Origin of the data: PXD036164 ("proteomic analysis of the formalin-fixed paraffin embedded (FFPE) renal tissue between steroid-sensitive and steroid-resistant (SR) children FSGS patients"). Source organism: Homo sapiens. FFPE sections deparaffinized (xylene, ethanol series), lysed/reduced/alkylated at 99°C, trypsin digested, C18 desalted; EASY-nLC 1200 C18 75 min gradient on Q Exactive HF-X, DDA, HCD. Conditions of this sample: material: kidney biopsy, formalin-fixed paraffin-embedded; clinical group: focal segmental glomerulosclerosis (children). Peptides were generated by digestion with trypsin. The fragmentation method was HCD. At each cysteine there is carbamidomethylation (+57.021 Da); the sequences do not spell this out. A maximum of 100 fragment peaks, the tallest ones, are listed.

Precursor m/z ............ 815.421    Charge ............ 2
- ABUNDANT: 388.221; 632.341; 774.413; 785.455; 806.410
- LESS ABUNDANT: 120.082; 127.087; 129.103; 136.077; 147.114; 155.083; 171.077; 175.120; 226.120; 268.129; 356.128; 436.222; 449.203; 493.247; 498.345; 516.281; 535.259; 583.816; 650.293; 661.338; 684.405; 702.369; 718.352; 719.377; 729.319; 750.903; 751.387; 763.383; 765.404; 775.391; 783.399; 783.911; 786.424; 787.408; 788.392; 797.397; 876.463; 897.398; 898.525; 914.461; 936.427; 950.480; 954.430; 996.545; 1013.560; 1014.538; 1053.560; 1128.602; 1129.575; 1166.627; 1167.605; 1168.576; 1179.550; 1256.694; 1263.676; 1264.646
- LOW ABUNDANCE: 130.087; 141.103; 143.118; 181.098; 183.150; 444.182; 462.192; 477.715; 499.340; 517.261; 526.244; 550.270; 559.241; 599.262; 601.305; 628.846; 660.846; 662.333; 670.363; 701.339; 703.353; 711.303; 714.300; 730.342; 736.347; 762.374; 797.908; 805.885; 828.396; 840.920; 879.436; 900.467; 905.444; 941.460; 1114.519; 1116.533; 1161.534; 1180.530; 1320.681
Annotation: 175.120: y_1 +R, 498.345: y_4 +PLI, 684.405: y_6 +GE, 785.455: y_7 +T, 898.525: y_8 +I, 1013.560: y_9 +D, 1128.602: y_10 +D, 1256.694: y_11 +K, 628.846: y_11 2+, 702.369: y_12 2+ +M(ox), 750.903: y_13 2+ +P, 996.545: y_9-NH3, 670.363: y_12-CH4SO 2+, 356.128: b_3-H2O, 806.410: parent-H2O 2+
Plausible peptides:
  EPM(ox)KDDITGEPLIR: confident
PTMs: oxidation on M3; Formula: C69H116N18O25S; Share of listed intensity explained: 24%; Bond coverage: 10 of 13; Precursor neutral mass: 1628.827 Da